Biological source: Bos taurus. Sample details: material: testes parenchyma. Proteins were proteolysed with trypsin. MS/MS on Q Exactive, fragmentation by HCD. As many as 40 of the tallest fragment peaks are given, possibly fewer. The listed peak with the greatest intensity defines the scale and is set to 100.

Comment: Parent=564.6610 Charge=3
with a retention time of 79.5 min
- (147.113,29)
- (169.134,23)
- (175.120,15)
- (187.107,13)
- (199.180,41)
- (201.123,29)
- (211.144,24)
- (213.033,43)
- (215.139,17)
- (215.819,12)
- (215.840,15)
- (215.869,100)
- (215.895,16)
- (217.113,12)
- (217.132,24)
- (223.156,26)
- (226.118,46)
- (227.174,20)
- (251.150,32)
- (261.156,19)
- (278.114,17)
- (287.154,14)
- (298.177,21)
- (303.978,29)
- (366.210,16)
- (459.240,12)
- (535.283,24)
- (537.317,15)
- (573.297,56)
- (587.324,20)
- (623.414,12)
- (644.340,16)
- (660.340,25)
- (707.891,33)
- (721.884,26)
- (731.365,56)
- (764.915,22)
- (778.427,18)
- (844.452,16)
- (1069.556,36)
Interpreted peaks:
| m/z | ion |
|---|---|
| 147.113 | y1 +K |
| 261.156 | y2 +N |
| 573.297 | y5 +PQS |
| 287.154 | y5++ |
| 644.340 | y6 +A |
| 731.365 | y7 +S |
| 844.452 | y8 +I |
| 1069.556 | y10 +PQ |
| 535.283 | y10++ |
| 227.174 | b2 +LL |
| 623.414 | b6 |
| 199.180 | a2 |
| 298.177 | internal LSP |
Best hit: LLSPIVPQISAPQSNK
Confidence: 99%
Lower-ranked matches: nothing close
Modifications: none
Elemental formula: C76H130N20O23
Precursor error: -0.4 ppm
Cleavages seen: 8 of 15
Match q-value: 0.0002
Protein: Nuclear pore complex protein Nup93 (NUP93, A5PJZ5)
Position in protein: 645-660
Organism: Bos taurus
Residues the ladder does not order: S3-V6, P7-Q8, P12-S14